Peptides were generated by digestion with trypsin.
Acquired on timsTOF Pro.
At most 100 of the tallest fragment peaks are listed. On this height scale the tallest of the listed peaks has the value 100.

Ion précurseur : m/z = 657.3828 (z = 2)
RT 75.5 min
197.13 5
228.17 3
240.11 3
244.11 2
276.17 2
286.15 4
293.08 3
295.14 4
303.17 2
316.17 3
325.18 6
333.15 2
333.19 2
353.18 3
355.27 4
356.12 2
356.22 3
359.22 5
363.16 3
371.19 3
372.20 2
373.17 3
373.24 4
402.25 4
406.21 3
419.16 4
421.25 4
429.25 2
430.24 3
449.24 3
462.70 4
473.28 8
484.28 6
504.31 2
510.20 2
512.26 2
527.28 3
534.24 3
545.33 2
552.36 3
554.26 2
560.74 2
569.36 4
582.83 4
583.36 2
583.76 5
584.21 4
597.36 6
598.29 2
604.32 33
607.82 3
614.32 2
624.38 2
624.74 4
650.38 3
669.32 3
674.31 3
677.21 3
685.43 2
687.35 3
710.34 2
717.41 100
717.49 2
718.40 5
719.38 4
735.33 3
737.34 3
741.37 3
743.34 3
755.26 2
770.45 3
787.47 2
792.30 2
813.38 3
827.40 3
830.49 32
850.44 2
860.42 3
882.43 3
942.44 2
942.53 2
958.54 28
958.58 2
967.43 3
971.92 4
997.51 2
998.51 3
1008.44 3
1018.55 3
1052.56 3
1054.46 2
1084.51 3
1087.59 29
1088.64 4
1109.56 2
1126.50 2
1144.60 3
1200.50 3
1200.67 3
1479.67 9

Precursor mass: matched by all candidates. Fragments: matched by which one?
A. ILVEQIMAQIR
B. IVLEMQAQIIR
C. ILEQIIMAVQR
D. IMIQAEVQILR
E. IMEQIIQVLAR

It is C, ILEQIIMAVQR. The matched b and y ions number 3 for A, 2 for B, 12 for C, 1 for D and 1 for E.

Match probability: 99%
Matched peaks:
mz,ion
717.41,y6
604.32,y5
830.49,y7
1087.59,y9
958.54,y8
473.28,y4
484.28,b4
597.36,b5
402.25,y3
286.15,y2-NH3
1200.67,y10
371.19,internal LEQ
353.18,internal LEQ-H2O
356.22,b3
316.17,internal IMA
429.25,internal IIMA
303.17,y2